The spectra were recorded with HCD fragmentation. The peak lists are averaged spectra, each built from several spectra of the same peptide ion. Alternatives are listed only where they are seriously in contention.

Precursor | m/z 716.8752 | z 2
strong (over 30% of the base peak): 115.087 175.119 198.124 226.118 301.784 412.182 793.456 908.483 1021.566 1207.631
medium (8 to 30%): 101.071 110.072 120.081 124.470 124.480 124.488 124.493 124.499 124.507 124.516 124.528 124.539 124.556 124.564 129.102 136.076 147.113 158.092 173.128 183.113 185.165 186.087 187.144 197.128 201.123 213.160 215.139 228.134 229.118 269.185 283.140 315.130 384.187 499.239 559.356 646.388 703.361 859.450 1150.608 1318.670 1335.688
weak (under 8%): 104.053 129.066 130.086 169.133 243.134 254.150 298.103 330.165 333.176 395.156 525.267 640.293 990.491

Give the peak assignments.
y11 = 1207.631, b2 = 226.118, y8 = 908.483, y7 = 793.456, y9 = 1021.566, a2 = 198.124, b4 = 412.182, y1 = 175.119, y6 = 646.388, b3 = 283.140, internal-ID-CO = 201.123, internal-TL = 215.139, internal-TL-CO = 187.144, imm F = 120.081, y12-NH3 = 1318.670, internal-TL-H2O = 197.128, y5 = 559.356, imm Q = 101.071, internal-QGE = 315.130, y12 = 1335.688, y10 = 1150.608, internal-QG = 186.087, a4 = 384.187, internal-ID = 229.118, y1-NH3 = 158.092, b6 = 640.293, b4-NH3 = 395.156, internal-EI = 243.134, b5 = 525.267

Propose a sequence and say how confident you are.
1) PQGEIDFSGTLIR [99%]

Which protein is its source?
Cystathionine beta-lyase MetC (metC, P06721), residues 360 to 372.

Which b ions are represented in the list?
b2, b3, b4, b5 and b6.

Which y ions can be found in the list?
y1, y5, y6, y7, y8, y9, y10, y11 and y12.